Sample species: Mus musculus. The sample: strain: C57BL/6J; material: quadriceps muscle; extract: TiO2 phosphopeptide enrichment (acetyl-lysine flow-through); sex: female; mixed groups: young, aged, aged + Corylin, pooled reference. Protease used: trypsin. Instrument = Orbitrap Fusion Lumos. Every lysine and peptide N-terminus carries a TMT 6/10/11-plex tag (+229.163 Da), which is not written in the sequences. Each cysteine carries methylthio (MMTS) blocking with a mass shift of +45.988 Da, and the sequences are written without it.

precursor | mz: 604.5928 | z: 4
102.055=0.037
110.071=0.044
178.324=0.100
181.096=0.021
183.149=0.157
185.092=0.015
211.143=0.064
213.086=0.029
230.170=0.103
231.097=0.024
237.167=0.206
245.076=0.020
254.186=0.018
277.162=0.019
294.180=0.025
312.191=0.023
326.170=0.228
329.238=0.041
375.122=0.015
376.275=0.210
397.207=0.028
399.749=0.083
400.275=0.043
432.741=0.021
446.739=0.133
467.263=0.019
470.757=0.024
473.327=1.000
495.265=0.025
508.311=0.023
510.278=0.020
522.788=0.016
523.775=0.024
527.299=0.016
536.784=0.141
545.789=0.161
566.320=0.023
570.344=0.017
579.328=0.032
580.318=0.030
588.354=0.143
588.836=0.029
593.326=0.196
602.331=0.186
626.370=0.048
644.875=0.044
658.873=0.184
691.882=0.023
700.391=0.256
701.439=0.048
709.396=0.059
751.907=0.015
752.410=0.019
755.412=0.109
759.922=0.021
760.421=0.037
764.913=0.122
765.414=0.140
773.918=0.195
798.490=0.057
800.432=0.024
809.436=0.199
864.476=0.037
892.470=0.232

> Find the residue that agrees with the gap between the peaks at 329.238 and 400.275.
They sit 71.037 apart, and that matches alanine (A) (residue mass 71.037).

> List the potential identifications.
  VAPEEHPTLLTEAPLN[Deamidated]PK | confident, 99%

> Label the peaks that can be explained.
102.055 imm(E); 110.071 imm(H); 183.149 int(PL-CO); 185.092 int(N[Deamidated]P-CO); 211.143 int(PL); 213.086 int(N[Deamidated]P); 230.170 intact tag; 231.097 int(TE); 237.167 y2²⁺; 294.180 int(PTL-H2O); 312.191 int(PTL); 326.170 int(PLN[Deamidated]); 329.238 b1; 376.275 y1; 397.207 int(APLN[Deamidated]); 399.749 y5²⁺; 400.275 b2; 446.739 b6²⁺; 473.327 y2; 495.265 b7²⁺; 536.784 b8-H2O²⁺; 545.789 b8²⁺; 570.344 y3-H2O; 588.354 y3; 593.326 b9-H2O²⁺; 602.331 b9²⁺; 626.370 b4; 658.873 b10²⁺; 700.391 b11-H2O²⁺; 701.439 y4; 709.396 b11²⁺; 755.412 b5; 764.913 b12-H2O²⁺; 765.414 b12-H2O²⁺ isotope; 773.918 b12²⁺; 798.490 y5; 800.432 b13-H2O²⁺; 809.436 b13²⁺; 864.476 a6; 892.470 b6

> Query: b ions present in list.
b1, b2, b4, b5, b6, b7, b8, b9, b10, b11, b12 and b13.

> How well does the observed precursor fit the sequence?
The expected m/z is 604.5938, making the error -1.7 ppm.

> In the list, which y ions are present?
y1, y2, y3, y4 and y5.

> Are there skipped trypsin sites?
Count: 0.